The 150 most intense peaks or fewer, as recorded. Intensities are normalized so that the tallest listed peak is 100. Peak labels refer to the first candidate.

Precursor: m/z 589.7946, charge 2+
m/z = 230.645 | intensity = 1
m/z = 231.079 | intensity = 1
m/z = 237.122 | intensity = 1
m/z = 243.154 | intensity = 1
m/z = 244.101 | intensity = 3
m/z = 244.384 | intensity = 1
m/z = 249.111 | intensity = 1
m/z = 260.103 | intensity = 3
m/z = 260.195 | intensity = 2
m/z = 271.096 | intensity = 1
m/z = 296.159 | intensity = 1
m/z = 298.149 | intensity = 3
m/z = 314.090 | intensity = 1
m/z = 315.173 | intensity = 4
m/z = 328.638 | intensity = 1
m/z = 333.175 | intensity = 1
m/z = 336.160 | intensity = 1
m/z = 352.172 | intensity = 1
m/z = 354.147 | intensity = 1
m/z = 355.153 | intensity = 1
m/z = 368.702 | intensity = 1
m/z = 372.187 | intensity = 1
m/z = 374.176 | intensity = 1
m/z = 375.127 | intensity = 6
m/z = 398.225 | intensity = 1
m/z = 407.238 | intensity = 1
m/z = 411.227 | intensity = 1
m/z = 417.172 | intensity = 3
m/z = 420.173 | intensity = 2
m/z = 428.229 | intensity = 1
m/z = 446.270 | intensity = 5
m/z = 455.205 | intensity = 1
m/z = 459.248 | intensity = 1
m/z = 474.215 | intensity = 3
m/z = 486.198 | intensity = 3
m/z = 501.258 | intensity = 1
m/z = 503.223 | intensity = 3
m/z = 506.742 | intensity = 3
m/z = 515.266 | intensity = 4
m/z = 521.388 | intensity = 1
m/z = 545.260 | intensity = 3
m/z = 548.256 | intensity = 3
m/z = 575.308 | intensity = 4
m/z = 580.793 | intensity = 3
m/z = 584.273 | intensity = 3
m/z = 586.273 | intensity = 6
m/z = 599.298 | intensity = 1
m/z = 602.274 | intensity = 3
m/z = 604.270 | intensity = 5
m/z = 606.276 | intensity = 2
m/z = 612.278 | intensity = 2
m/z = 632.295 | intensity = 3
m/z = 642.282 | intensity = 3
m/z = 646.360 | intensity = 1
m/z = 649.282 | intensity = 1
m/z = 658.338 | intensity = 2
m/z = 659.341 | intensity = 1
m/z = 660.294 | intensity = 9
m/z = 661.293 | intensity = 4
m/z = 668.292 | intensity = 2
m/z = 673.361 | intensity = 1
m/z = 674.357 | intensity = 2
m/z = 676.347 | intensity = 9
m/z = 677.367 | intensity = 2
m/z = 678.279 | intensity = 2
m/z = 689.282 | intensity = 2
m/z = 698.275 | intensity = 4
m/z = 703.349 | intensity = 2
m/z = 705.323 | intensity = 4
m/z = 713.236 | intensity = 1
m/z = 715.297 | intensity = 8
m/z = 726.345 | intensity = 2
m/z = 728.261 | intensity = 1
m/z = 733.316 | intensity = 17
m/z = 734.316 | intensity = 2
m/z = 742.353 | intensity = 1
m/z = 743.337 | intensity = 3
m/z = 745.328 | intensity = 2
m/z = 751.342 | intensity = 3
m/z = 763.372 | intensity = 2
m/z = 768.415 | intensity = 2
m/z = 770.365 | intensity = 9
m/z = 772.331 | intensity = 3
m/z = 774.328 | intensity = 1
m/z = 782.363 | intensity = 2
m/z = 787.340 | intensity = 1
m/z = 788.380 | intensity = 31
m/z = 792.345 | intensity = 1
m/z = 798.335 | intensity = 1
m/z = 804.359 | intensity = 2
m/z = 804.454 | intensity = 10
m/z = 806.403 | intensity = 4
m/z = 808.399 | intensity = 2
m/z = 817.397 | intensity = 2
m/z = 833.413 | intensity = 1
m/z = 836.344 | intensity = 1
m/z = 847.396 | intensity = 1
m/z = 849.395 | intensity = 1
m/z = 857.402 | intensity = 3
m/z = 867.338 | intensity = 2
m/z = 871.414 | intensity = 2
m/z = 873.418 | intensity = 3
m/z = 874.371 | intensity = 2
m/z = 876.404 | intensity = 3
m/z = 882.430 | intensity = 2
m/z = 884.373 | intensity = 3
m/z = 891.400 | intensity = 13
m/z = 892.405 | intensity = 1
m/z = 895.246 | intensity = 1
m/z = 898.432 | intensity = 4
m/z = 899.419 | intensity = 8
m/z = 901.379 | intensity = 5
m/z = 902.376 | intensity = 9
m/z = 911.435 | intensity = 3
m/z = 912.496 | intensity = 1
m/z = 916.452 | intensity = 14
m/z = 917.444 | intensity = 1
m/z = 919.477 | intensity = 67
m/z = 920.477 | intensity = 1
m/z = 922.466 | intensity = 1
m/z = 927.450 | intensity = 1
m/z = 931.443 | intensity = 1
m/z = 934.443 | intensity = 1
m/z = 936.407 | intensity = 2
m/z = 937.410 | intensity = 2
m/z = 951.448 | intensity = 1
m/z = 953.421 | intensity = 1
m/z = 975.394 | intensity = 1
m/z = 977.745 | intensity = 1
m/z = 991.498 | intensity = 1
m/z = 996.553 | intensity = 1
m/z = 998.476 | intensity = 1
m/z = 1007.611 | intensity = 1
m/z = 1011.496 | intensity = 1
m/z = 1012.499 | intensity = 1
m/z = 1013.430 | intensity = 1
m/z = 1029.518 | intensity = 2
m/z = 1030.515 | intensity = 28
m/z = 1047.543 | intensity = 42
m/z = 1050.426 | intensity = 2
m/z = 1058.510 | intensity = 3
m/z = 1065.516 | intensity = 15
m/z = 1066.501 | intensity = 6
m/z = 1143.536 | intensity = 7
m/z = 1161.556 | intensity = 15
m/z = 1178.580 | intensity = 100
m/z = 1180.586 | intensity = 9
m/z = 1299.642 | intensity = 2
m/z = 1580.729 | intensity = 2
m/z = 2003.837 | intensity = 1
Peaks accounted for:
  260.103 b2
  260.195 y2
  372.187 int QDK
  375.127 b3
  417.172 int TEW
  446.270 y3
  474.215 int DKTE
  486.198 b4-NH3
  503.223 b4
  515.266 y8-H2O++
  545.260 int KTEW
  575.308 y4
  580.793 precursor-H2O++
  604.270 b5
  658.338 y5-H2O
  659.341 y5-H2O M+1
  676.347 y5
  705.323 a6
  715.297 b6-H2O
  733.316 b6
  734.316 b6 M+1
  804.454 y6
  901.379 b7-H2O
  902.376 b7-NH3
  919.477 y7
  920.477 y7 M+1
  1029.518 y8-H2O
  1030.515 y8-NH3
  1047.543 y8
  1178.580 precursor
Candidate: MQDKTEWKL - 99%
Modified residues: none | Elemental formula: C52H83N13O16S | Calculated mass: 1177.5801 Da | Precursor mass error: -4.7 ppm | Protein: Splicing factor 3A subunit 1 (SF3A1, Q15459) | Location: 714-722 | Observed mass: 1177.575 Da | Residues whose order the peaks leave open: K8-L9

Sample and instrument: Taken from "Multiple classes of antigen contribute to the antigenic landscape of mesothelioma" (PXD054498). This one is from Homo sapiens. Sample details: material: pleural effusion cells; clinical group: epithelioid malignant pleural mesothelioma; extract: HLA class I peptides (W6/32 immunoprecipitation). Data were acquired on peptides that had not been treated with a protease. The instrument in this experiment was Bruker Daltonics timsTOF series.